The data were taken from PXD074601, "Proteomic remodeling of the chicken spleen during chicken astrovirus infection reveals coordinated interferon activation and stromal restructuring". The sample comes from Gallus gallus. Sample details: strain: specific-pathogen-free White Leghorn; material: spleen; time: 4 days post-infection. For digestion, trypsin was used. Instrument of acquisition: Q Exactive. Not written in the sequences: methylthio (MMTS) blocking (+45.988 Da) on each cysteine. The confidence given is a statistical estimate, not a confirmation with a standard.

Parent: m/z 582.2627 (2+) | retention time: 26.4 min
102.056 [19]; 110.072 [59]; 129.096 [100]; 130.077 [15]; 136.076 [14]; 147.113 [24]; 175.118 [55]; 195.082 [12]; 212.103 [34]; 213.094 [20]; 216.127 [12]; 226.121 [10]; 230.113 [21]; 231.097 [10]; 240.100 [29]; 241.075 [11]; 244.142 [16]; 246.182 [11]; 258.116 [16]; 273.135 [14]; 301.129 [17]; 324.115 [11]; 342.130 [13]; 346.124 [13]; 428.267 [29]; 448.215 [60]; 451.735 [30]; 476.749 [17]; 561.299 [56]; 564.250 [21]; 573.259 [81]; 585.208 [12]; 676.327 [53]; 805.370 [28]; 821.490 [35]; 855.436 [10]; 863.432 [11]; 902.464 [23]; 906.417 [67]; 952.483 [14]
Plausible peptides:
  QETEDLGSER (prob. 99%)
Calculated mass: 1162.5102 Da | Precursor error: +0.5 ppm | Share of listed intensity explained: 46% | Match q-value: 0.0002 | Protein: Protein transport protein Sec31A (SEC31A, Q5F3X8) | Species: Gallus gallus | Observed mass: 1162.511 Da | Stretches of unproven order: Q1-E2, G7-E9
Fragment assignments: 102.056 -> imm E, 175.118 -> y1, 230.113 -> a2, 231.097 -> internal ET, 240.100 -> b2-H2O, 342.130 -> b3-NH3, 346.124 -> internal TED, 448.215 -> y4, 561.299 -> y5, 573.259 -> prec-H2O²⁺, 676.327 -> y6, 805.370 -> y7, 906.417 -> y8